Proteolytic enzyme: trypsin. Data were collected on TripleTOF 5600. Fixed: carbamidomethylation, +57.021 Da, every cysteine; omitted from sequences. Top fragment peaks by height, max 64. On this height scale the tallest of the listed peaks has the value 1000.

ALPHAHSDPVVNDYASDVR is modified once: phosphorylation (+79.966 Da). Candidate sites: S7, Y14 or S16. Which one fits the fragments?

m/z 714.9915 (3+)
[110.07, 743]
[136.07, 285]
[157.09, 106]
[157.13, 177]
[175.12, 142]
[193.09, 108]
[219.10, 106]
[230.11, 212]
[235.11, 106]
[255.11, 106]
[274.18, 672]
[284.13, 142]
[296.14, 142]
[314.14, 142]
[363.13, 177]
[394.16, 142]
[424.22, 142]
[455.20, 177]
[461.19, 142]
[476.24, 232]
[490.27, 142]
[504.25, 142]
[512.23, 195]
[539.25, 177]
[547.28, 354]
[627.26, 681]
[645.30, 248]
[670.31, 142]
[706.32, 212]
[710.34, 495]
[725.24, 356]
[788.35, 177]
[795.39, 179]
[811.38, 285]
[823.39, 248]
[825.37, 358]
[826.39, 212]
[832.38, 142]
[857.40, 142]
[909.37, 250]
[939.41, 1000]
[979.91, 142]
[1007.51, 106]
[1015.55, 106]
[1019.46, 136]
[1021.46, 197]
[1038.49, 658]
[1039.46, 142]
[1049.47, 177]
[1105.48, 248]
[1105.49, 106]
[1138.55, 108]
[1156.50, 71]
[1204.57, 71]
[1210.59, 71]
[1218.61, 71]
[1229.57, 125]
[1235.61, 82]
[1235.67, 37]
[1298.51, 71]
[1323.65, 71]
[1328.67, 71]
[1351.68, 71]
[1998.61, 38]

The site is S7, that is, ALPHAHS[Phospho]DPVVNDYASDVR. Localization to S7 is in line with y6 at 710.34, y8 at 939.41 and y9 at 1038.49; localization to Y14 is not. y6 at 710.34, y8 at 939.41 and y9 at 1038.49 can be explained by S7 but not by S16.

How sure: confident, 99%
Annotated peaks:
110.07: immonium H
136.07: immonium Y
157.13: a2
175.12: y1
230.11: y4-NH3^2
274.18: y2
476.24: y4
490.27: b5
547.28: y5
710.34: y6
725.24: internal PHAHS[Phospho]D
811.38: b8-H3PO4
825.37: y7
909.37: b8
939.41: y8
979.91: y17^2
1007.51: b10-H3PO4
1021.46: y9-NH3
1038.49: y9
1105.48: b10
1204.57: b11